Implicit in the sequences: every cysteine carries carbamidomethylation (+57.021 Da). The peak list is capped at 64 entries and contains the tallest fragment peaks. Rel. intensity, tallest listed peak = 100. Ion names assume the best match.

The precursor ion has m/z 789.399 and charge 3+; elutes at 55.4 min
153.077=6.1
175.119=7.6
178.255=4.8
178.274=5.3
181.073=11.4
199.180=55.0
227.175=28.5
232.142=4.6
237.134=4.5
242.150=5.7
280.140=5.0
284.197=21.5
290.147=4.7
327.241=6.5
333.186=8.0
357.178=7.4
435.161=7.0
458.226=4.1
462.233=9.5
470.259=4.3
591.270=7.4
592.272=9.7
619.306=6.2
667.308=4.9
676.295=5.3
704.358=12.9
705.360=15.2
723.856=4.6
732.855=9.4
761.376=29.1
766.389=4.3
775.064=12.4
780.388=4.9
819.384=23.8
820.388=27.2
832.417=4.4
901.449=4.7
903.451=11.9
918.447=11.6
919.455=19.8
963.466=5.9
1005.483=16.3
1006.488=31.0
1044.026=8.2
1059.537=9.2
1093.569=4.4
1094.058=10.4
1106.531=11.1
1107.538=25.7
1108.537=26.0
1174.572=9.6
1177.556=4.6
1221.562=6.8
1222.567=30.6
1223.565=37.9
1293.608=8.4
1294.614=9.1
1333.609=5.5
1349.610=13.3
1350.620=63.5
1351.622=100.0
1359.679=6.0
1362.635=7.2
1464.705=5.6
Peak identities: 153.077 a1 | 175.119 y1 | 181.073 b1 | 280.140 b2 | 290.147 y2 | 619.306 y5 | 723.856 b15-NH3²⁺ | 766.389 y15²⁺ | 832.417 y7 | 901.449 y18²⁺ | 903.451 y8 | 918.447 b9-H2O | 1044.026 y21²⁺ | 1059.537 y10 | 1093.569 y22²⁺ | 1174.572 y11 | 1359.679 y13
Suggested sequence: [Carbamyl]-HVGDLGNVTAGKDGVANVSIEDR, 0.85
Intensity explained: 13% | Protein match: Superoxide dismutase [Cu-Zn] (Sod1, P08228) | Precursor neutral mass: 2365.175 Da

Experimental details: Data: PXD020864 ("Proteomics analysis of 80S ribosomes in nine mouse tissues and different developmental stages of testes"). Taxonomy: Mus musculus. Experimental condition: material: kidney; time: adult; extract: 80S ribosome (monosome) proteins. The protease used was trypsin. Acquired on Orbitrap Fusion Lumos with HCD.